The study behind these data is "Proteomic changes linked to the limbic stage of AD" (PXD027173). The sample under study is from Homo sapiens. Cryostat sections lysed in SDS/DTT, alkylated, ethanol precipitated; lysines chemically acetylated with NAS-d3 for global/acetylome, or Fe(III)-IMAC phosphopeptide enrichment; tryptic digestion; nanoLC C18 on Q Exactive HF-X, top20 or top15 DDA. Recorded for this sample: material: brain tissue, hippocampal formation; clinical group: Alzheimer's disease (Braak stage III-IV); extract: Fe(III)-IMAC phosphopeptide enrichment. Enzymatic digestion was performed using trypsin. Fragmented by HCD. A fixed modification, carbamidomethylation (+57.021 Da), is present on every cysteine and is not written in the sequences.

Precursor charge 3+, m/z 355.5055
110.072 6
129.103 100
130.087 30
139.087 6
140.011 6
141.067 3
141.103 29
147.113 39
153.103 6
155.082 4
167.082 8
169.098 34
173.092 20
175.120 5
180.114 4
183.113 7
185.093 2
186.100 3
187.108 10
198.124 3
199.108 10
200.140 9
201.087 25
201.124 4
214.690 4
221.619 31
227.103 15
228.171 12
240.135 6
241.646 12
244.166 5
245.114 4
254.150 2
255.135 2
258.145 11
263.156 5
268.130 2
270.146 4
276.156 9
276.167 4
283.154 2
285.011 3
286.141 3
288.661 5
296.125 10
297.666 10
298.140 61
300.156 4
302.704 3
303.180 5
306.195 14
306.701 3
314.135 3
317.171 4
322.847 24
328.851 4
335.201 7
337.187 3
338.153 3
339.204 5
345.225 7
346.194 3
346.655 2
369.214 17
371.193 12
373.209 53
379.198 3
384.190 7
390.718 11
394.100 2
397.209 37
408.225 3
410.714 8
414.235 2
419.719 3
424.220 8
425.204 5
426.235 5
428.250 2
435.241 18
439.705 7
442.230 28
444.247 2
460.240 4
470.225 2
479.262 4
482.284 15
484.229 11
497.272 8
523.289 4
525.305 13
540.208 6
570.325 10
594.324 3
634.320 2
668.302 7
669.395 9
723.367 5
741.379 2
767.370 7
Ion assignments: 147.113 -> y1, 276.156 -> y2, 373.209 -> y3, 187.108 -> y3²⁺, 540.208 -> y4, 668.302 -> y5, 767.370 -> y6, 384.190 -> y6²⁺, 484.229 -> y8²⁺, 169.098 -> b2, 298.140 -> b3, 397.209 -> b4, 525.305 -> b5, 263.156 -> b5²⁺, 346.655 -> b6²⁺, 129.103 -> y1-H2O, 130.087 -> y1-NH3, 258.145 -> y2-H2O, 442.230 -> y4-H3PO4, 221.619 -> y4-H3PO4²⁺, 570.325 -> y5-H3PO4, 669.395 -> y6-H3PO4, 335.201 -> y6-H3PO4²⁺, 439.705 -> y7-H2O²⁺, 435.241 -> y8-H3PO4²⁺, 379.198 -> b4-H2O, 254.150 -> b5-H2O²⁺, 594.324 -> b6-H3PO4, 297.666 -> b6-H3PO4²⁺, 346.194 -> b7-H3PO4²⁺, 410.714 -> b8-H3PO4²⁺, 141.103 -> a2, 270.146 -> a3, 369.214 -> a4, 322.847 -> precursor-H3PO4³⁺, 173.092 -> int. AE-CO, 199.108 -> int. PE-CO, 201.087 -> int. AE, 227.103 -> int. PE, 228.171 -> int. VK, 300.156 -> int. AEV, 394.100 -> int. S(+79.97)PE, 428.250 -> int. AEVK
Suggested sequence: PAEVKS(+79.97)PEK
Certainty: 99%
Chemical formula: C43H74N11O18P
Theoretical neutral mass: 1063.4951 Da
Precursor mass error: -0.4 ppm
Share of listed intensity explained: 72%
Cleavages seen: 8 of 8
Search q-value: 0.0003
Source protein: Neurofilament heavy polypeptide (NEFH, P12036)
Protein's organism: Homo sapiens
Order not shown by the fragments: none